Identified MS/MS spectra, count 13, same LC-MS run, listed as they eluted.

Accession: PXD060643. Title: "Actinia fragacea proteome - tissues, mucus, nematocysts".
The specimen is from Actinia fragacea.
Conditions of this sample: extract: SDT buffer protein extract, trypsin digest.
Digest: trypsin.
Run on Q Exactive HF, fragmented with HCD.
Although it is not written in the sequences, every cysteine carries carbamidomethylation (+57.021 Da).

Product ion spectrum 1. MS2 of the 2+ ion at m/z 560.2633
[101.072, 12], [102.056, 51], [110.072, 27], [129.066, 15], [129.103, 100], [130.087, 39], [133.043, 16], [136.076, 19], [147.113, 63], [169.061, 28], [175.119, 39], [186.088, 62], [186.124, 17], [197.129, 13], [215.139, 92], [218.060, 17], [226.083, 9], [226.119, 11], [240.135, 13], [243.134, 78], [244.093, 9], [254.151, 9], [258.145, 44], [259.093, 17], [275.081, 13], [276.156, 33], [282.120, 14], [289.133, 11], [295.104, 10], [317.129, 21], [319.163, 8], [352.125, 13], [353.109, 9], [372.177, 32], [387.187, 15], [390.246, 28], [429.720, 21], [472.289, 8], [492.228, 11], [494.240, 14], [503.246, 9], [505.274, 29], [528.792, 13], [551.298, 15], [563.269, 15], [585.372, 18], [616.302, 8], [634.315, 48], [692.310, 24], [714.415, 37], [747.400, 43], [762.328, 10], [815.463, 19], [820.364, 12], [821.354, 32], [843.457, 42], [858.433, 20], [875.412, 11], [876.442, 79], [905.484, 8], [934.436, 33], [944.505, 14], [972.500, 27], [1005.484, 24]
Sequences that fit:
1) GQLEEASEEK [0.99]
Matched peaks: 101.07 imm(Q) | 102.06 imm(E) | 129.10 y1-H2O | 130.09 y1-NH3 | 147.11 y1 | 169.06 b2-NH3 | 186.09 b2 | 258.15 y2-H2O | 276.16 y2 | 372.18 internal LEE | 387.19 y3-H2O | 492.23 y4 | 563.27 y5 | 692.31 y6 | 821.35 y7 | 934.44 y8

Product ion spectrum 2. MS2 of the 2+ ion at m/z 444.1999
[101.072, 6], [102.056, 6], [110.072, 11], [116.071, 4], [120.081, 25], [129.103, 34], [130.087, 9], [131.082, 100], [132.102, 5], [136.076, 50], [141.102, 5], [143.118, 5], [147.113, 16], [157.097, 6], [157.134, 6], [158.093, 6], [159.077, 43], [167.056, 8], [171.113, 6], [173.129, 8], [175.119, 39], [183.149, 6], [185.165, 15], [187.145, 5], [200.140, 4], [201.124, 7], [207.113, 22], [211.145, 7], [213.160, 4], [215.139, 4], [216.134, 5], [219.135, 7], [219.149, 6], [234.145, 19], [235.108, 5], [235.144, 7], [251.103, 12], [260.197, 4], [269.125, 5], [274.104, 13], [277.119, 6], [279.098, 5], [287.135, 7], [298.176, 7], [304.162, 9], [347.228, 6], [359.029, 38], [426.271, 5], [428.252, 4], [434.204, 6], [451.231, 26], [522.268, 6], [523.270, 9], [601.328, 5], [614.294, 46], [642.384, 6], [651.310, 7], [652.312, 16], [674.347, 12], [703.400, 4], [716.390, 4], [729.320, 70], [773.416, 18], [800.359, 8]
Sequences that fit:
1) SADYFER [0.99]
Matched peaks: 102.06 imm(E) | 120.08 imm(F) | 131.08 a2 | 136.08 imm(Y) | 158.09 y1-NH3 | 159.08 b2 | 175.12 y1 | 251.10 internal DY-CO | 274.10 b3 | 277.12 internal FE | 279.10 internal DY | 287.14 y2-NH3 | 304.16 y2 | 434.20 y3-NH3 | 451.23 y3 | 614.29 y4 | 729.32 y5 | 800.36 y6

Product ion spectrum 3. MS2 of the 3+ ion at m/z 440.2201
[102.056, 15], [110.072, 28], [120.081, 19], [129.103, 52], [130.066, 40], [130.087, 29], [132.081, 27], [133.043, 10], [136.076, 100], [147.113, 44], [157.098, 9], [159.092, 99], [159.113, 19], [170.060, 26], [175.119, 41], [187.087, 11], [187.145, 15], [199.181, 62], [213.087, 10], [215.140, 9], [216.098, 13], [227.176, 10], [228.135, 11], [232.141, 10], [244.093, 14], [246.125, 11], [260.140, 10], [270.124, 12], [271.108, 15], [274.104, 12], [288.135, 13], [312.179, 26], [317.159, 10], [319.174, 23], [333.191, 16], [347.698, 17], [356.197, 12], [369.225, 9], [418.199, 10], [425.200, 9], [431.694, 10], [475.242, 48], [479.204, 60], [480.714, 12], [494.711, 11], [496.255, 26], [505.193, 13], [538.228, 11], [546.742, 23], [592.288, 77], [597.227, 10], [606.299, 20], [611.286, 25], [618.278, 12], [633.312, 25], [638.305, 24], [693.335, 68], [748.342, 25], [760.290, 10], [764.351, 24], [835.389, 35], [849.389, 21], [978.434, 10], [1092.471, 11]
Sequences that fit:
1) IINETHDYWK [0.99]
Matched peaks: 102.06 imm(E) | 110.07 imm(H) | 129.10 y1-H2O | 130.09 y1-NH3 | 136.08 imm(Y) | 147.11 y1 | 159.09 imm(W) | 199.18 a2 | 227.18 b2 | 333.19 y2 | 425.20 y6^2+ | 480.71 y7-H2O^2+ | 496.26 y3 | 538.23 y8-NH3^2+ | 546.74 y8^2+ | 611.29 y4 | 748.34 y5 | 849.39 y6 | 978.43 y7 | 1092.47 y8

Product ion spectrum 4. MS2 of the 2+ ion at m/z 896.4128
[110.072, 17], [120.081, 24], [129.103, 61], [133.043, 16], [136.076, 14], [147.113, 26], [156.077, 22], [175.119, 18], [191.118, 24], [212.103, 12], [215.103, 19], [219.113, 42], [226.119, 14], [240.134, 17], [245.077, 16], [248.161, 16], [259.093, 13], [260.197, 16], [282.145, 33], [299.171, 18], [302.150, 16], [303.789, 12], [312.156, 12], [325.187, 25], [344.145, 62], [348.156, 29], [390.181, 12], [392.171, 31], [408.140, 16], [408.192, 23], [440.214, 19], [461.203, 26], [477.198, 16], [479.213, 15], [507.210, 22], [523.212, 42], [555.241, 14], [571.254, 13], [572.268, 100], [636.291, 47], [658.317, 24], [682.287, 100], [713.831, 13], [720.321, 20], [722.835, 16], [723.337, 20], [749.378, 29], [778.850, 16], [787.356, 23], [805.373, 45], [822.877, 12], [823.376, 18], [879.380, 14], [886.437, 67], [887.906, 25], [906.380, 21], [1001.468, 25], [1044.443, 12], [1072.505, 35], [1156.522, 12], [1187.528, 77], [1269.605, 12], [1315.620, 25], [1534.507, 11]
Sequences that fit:
1) FAEEKDADHLIMGCR [0.99]
Matched peaks: 110.07 imm(H) | 120.08 imm(F) | 133.04 imm(C(cam)) | 175.12 y1 | 191.12 a2 | 219.11 b2 | 259.09 internal EE | 302.15 internal IMG | 348.16 b3 | 392.17 y3 | 477.20 b4 | 523.21 y4 | 636.29 y5 | 658.32 y11^2+ | 713.83 y12-H2O^2+ | 720.32 b6 | 722.84 y12^2+ | 723.34 y12^2+ isotope | 749.38 y6 | 778.85 y13-NH3^2+ | 787.36 y13^2+ | 822.88 y14^2+ | 823.38 y14^2+ isotope | 886.44 y7 | 887.91 precursor-NH3^2+ | 906.38 b8 | 1001.47 y8 | 1072.51 y9 | 1156.52 b10 | 1187.53 y10 | 1269.61 b11 | 1315.62 y11

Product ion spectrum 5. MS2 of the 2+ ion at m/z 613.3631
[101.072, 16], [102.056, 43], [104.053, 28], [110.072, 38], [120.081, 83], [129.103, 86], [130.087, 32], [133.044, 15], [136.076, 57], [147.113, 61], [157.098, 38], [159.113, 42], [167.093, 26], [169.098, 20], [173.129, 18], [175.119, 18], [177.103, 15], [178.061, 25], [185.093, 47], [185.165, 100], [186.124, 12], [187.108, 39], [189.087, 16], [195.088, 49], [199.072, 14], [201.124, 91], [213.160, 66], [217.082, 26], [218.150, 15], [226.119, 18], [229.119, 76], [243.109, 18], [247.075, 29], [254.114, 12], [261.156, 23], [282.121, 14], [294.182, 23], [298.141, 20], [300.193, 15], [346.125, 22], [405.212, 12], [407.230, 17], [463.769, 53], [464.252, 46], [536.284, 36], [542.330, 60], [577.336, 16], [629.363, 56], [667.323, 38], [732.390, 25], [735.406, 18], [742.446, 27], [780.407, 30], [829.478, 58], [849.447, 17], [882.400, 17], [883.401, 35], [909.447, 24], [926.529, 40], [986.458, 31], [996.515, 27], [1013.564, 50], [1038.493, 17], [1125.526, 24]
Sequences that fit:
1) LVSPSLSPNLAK [0.99]
Matched peaks: 129.10 y1-H2O | 130.09 y1-NH3 | 147.11 y1 | 185.17 a2 | 201.12 y2-NH3 | 213.16 b2 | 218.15 y2 | 300.19 b3 | 463.77 y9^2+ | 542.33 y5 | 629.36 y6 | 742.45 y7 | 829.48 y8 | 926.53 y9 | 1013.56 y10
Further peaks fit a co-eluting peptide: VEFNSAIGPYK (2+), giving 229.12 b2 | 407.23 y3 | 464.25 y4 | 577.34 y5 | 735.41 y7 | 849.45 y8 | 996.52 y9

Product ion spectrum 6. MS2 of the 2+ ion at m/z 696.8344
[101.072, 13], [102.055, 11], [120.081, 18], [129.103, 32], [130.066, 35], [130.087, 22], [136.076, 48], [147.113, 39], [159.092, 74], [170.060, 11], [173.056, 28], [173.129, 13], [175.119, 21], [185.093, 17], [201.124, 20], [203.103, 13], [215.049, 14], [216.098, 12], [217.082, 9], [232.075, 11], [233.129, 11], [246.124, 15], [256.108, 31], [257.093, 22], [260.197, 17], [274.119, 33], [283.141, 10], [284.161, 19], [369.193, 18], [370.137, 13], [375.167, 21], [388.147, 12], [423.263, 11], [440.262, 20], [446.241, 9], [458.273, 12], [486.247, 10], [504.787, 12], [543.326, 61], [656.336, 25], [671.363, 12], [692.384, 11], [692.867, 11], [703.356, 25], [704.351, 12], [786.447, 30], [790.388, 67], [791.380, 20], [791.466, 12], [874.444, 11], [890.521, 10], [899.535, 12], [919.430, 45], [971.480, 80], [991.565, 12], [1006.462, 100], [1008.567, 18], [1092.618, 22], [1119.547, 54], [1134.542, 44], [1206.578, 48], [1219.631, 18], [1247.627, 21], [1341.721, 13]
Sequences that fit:
1) WSISESCPASLR [0.99]
Matched peaks: 102.06 imm(E) | 159.09 imm(W) | 175.12 y1 | 246.12 a2 | 256.11 b2-H2O | 274.12 b2 | 369.19 b3-H2O | 543.33 y5 | 703.36 y6 | 790.39 y7 | 919.43 y8 | 1006.46 y9 | 1119.55 y10 | 1206.58 y11
Further peaks fit a co-eluting peptide: STRVPDISDYIK (2+), giving 147.11 y1 | 260.20 y2 | 423.26 y3 | 656.34 b6 | 971.48 b9 | 1134.54 b10 | 1247.63 b11

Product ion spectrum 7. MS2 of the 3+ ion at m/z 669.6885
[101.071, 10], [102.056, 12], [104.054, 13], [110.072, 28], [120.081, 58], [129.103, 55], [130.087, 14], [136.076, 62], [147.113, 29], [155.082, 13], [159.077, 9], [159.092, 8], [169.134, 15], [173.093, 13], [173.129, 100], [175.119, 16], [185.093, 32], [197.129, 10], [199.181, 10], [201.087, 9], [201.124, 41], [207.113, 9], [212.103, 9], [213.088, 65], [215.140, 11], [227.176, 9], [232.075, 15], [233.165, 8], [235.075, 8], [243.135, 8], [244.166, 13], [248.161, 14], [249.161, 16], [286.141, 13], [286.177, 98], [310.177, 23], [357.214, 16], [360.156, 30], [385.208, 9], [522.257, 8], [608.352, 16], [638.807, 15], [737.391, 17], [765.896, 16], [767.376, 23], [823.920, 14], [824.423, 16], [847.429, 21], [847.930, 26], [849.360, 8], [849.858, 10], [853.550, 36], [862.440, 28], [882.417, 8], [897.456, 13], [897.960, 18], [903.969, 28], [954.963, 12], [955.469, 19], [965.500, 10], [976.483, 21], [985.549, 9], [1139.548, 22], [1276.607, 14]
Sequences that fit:
1) SILYDDTTIHKVEMITK [0.90]
Matched peaks: 102.06 imm(E) | 104.05 imm(M) | 110.07 imm(H) | 129.10 y1-H2O | 130.09 y1-NH3 | 136.08 imm(Y) | 147.11 y1 | 173.13 a2 | 201.12 b2 | 248.16 y2 | 357.21 internal KVE | 765.90 y13^2+ | 847.43 y14^2+ | 847.93 y14^2+ isotope | 903.97 y15^2+ | 985.55 y8

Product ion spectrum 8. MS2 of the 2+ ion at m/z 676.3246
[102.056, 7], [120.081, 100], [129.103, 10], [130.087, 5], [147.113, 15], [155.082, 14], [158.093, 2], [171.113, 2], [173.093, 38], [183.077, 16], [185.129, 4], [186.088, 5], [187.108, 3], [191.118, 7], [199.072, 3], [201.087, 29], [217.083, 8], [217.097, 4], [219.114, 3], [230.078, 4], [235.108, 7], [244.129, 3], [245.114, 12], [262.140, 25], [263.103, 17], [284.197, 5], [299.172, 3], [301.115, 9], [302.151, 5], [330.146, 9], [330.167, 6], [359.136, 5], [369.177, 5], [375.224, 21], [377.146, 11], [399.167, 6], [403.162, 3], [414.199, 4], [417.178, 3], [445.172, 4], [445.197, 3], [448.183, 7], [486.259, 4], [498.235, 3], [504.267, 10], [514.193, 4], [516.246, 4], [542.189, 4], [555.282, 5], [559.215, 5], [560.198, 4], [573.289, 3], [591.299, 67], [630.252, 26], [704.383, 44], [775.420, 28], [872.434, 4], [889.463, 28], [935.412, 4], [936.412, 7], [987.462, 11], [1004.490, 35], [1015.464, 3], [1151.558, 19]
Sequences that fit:
1) EAFDNAISELDK [0.99]
Matched peaks: 102.06 a1 | 120.08 imm(F) | 129.10 y1-H2O | 130.09 y1-NH3 | 147.11 y1 | 158.09 internal NA-CO | 173.09 a2 | 183.08 b2-H2O | 185.13 internal AI | 186.09 internal NA | 191.12 internal AF-CO | 199.07 internal SE-H2O | 201.09 b2 | 217.08 internal SE | 219.11 internal AF | 230.08 internal DN | 235.11 internal FD-CO | 244.13 y2-H2O | 245.11 y2-NH3 | 262.14 y2 | 263.10 internal FD | 299.17 internal NAI | 301.12 internal DNA | 330.15 b3-H2O | 330.17 internal ISE | 375.22 y3 | 377.15 internal FDN | 414.20 internal DNAI | 445.17 b4-H2O | 448.18 internal AFDN | 486.26 y4-H2O | 504.27 y4 | 559.22 b5-H2O | 560.20 b5-NH3 | 573.29 y5-H2O | 591.30 y5 | 630.25 b6-H2O | 704.38 y6 | 775.42 y7 | 872.43 y8-NH3 | 889.46 y8 | 987.46 y9-NH3 | 1004.49 y9 | 1151.56 y10

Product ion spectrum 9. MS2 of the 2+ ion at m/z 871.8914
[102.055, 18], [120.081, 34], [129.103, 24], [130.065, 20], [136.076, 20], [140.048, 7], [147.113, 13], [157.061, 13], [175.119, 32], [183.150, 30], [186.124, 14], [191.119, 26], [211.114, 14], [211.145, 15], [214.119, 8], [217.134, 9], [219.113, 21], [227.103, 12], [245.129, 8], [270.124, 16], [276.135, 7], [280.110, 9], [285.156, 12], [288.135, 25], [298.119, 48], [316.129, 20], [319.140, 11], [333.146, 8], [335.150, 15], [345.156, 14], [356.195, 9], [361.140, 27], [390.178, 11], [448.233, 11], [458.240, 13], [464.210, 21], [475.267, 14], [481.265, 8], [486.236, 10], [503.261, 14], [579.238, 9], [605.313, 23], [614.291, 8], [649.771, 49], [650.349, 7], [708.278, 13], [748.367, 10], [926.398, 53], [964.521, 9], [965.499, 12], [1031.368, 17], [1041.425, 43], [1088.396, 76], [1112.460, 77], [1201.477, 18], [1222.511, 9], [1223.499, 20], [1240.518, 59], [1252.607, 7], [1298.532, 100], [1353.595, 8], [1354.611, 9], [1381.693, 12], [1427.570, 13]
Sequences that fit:
1) AFGNLQADGCNFICR [0.99]
Matched peaks: 120.08 imm(F) | 175.12 y1 | 191.12 a2 | 219.11 b2 | 276.14 b3 | 285.16 internal GNL | 319.14 internal FGN | 335.15 y2 | 356.20 internal NLQ | 390.18 b4 | 448.23 y3 | 475.27 a5 | 486.24 b5-NH3 | 503.26 b5 | 614.29 b6-NH3 | 926.40 y7 | 1041.43 y8 | 1112.46 y9 | 1222.51 y10-H2O | 1223.50 y10-NH3 | 1240.52 y10 | 1353.60 y11
Further peaks fit a co-eluting peptide: EWEPLGCYEDSSDR (2+), giving 316.13 b2 | 464.21 y4 | 579.24 y5 | 708.28 y6 | 1031.37 y8 | 1088.40 y9 | 1201.48 y10 | 1298.53 y11 | 1427.57 y12

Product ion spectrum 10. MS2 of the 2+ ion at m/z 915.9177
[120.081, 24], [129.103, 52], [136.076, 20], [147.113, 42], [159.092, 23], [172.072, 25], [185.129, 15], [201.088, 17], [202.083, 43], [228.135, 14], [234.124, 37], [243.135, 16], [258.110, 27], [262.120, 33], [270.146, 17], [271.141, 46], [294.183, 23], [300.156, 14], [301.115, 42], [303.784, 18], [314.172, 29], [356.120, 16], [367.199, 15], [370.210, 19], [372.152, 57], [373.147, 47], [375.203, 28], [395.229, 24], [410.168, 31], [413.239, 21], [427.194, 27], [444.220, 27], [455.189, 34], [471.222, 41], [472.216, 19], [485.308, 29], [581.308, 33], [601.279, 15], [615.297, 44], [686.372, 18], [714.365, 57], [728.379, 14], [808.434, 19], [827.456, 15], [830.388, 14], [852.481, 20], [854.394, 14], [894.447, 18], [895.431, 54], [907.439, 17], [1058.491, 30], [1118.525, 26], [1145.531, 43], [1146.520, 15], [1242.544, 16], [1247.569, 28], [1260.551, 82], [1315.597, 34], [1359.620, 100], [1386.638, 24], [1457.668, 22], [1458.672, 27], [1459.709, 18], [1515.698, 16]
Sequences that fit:
1) SNNGVVDSYGQEWTFK [0.99]
Matched peaks: 120.08 imm(F) | 129.10 y1-H2O | 136.08 imm(Y) | 147.11 y1 | 159.09 imm(W) | 202.08 b2 | 271.14 internal NGV | 294.18 y2 | 314.17 internal VVD | 356.12 b4-NH3 | 370.21 internal NGVV | 373.15 b4 | 395.23 y3 | 444.22 a5 | 455.19 b5-NH3 | 472.22 b5 | 581.31 y4 | 895.43 y7 | 1058.49 y8 | 1145.53 y9 | 1242.54 y10-H2O | 1260.55 y10 | 1359.62 y11 | 1515.70 y13

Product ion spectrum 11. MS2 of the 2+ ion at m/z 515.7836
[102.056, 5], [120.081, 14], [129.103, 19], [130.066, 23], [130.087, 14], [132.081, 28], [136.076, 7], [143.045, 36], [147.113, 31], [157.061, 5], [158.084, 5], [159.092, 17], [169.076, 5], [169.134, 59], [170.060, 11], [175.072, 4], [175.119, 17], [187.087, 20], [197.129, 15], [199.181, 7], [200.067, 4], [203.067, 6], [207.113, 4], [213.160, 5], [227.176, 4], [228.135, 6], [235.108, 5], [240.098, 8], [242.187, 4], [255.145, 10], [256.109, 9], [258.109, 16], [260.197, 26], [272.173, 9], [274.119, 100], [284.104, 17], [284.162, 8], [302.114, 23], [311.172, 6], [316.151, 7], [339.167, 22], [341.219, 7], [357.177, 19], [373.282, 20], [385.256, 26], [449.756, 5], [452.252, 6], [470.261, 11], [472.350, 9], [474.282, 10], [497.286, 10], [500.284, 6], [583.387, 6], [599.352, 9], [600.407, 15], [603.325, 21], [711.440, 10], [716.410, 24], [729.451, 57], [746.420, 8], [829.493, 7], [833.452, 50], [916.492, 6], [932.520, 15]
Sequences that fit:
1) DWEQVLLK [0.99]
Matched peaks: 102.06 imm(E) | 129.10 y1-H2O | 130.09 y1-NH3 | 147.11 y1 | 159.09 imm(W) | 242.19 y2-H2O | 260.20 y2 | 274.12 a2 | 284.10 b2-H2O | 302.11 b2 | 339.17 internal EQV-H2O | 341.22 internal QVL | 357.18 internal EQV | 373.28 y3 | 449.76 y7-NH3^2+ | 470.26 internal EQVL | 472.35 y4 | 583.39 y5-NH3 | 600.41 y5 | 711.44 y6-H2O | 729.45 y6
Further peaks fit a co-eluting peptide: SDIIEWLR (2+), giving 175.12 y1 | 203.07 b2 | 316.15 b3 | 474.28 y3 | 603.33 y4 | 716.41 y5 | 829.49 y6

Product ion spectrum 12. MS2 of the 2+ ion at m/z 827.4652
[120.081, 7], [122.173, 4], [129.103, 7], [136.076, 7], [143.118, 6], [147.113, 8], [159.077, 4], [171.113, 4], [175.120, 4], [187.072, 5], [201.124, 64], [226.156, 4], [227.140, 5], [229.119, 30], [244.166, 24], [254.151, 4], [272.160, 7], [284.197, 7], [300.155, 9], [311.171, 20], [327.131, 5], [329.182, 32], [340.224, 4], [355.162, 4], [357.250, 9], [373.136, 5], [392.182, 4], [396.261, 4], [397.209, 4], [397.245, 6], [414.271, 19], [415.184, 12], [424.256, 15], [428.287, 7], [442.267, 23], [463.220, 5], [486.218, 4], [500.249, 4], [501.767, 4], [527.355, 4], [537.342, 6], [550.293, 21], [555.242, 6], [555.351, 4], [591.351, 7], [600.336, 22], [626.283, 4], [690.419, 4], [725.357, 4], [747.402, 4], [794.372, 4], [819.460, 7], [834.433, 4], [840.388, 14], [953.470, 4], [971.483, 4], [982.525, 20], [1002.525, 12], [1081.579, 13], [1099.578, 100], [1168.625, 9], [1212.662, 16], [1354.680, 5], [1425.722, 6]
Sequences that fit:
1) SALGILPPASFPQDLK [0.99]
Matched peaks: 120.08 imm(F) | 129.10 y1-H2O | 143.12 internal LG-CO | 147.11 y1 | 159.08 b2 | 171.11 internal LG | 244.17 a3 | 254.15 b3-H2O | 272.16 b3 | 284.20 internal LGI | 311.17 b4-H2O | 329.18 b4 | 414.27 a5 | 424.26 b5-H2O | 442.27 b5 | 500.25 internal PPASF | 501.77 y9^2+ | 527.36 a6 | 537.34 b6-H2O | 550.29 y10^2+ | 555.35 b6 | 600.34 y5 | 747.40 y6 | 834.43 y7 | 1002.53 y9 | 1099.58 y10 | 1212.66 y11
Further peaks fit a co-eluting peptide: DIADASVYEVYALPK (2+), giving 229.12 b2 | 300.16 b3 | 357.25 y3 | 415.18 b4 | 428.29 y4 | 486.22 b5 | 591.35 y5 | 690.42 y6 | 819.46 y7 | 982.53 y8 | 1168.63 y10 | 1354.68 y12 | 1425.72 y13

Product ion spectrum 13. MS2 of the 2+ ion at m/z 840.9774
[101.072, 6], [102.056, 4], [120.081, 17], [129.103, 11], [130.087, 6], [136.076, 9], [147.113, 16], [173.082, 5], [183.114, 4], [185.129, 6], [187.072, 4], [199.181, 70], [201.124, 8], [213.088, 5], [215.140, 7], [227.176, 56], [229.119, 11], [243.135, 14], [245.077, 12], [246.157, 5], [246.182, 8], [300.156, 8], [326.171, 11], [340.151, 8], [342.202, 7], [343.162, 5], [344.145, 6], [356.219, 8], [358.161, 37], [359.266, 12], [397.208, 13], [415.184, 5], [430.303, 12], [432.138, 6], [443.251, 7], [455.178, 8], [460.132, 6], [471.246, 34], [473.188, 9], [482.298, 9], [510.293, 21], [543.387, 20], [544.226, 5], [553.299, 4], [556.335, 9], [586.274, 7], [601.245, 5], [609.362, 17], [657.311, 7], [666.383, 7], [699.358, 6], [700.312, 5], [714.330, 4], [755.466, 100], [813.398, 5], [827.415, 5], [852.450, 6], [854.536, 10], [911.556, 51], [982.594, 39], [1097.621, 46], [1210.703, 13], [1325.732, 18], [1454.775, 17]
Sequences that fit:
1) ILEDLDAGVPDLALVK [0.99]
Matched peaks: 102.06 imm(E) | 129.10 y1-H2O | 130.09 y1-NH3 | 147.11 y1 | 185.13 internal LA | 187.07 internal DA | 199.18 a2 | 201.12 internal DL-CO | 213.09 internal PD | 215.14 internal LE-CO | 227.18 b2 | 229.12 internal DL | 243.14 internal LE | 245.08 internal ED | 246.18 y2 | 300.16 internal LDA | 326.17 internal PDL | 340.15 internal LED-H2O | 343.16 internal DAGV | 344.15 internal DLD | 356.22 b3 | 358.16 internal LED | 359.27 y3 | 397.21 internal PDLA | 415.18 internal DLDA | 430.30 y4 | 443.25 a4 | 471.25 b4 | 473.19 internal EDLD | 510.29 internal PDLAL | 543.39 y5 | 609.36 internal PDLALV | 699.36 b6 | 755.47 y7 | 827.42 b8 | 854.54 y8 | 911.56 y9 | 982.59 y10 | 1097.62 y11 | 1210.70 y12 | 1325.73 y13 | 1454.78 y14